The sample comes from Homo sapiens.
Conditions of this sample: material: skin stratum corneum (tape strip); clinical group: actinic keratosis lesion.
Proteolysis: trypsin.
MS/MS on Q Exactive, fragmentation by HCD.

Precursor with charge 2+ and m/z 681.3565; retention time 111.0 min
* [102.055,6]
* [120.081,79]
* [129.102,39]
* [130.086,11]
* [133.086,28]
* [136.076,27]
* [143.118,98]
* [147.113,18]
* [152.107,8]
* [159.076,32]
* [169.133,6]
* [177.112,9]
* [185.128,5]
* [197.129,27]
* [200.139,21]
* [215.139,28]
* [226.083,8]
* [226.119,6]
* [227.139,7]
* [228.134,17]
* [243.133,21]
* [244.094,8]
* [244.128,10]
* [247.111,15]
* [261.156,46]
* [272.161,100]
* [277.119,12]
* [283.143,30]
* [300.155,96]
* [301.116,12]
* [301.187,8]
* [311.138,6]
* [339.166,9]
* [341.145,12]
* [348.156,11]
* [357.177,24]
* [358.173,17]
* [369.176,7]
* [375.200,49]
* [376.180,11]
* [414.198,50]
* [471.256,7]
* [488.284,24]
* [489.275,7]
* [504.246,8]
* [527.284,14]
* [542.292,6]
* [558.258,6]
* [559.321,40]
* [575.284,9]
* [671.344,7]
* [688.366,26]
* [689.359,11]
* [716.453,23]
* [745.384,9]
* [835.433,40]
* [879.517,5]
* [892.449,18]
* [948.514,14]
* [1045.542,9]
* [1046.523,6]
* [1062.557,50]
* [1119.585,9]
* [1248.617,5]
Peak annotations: 147.11 (y1) | 261.16 (y2) | 375.20 (y3) | 488.28 (y4) | 559.32 (y5) | 688.37 (y6) | 835.43 (y7) | 948.51 (y8) | 1062.56 (y9) | 300.16 (b2) | 414.20 (b3) | 527.28 (b4) | 129.10 (y1-H2O) | 130.09 (y1-NH3) | 244.13 (y2-NH3) | 358.17 (y3-NH3) | 471.26 (y4-NH3) | 542.29 (y5-NH3) | 671.34 (y6-NH3) | 1045.54 (y9-NH3) | 143.12 (a1) | 272.16 (a2) | 185.13 (internal AL) | 200.14 (internal NL-CO) | 226.08 (internal EN-H2O) | 228.13 (internal NL) | 244.09 (internal EN) | 277.12 (internal FE) | 339.17 (internal ENL-H2O) | 348.16 (internal FEA) | 357.18 (internal ENL) | 504.25 (internal ENLF) | 102.06 (imm E) | 120.08 (imm F)
Hits:
1. [Carbamidomethyl]-LENLFEALNNK (prob. 50%)
2. LE[Carbamidomethyl]NLFEALNNK (prob. 25%)
Positional isomers that this scan does not fully resolve.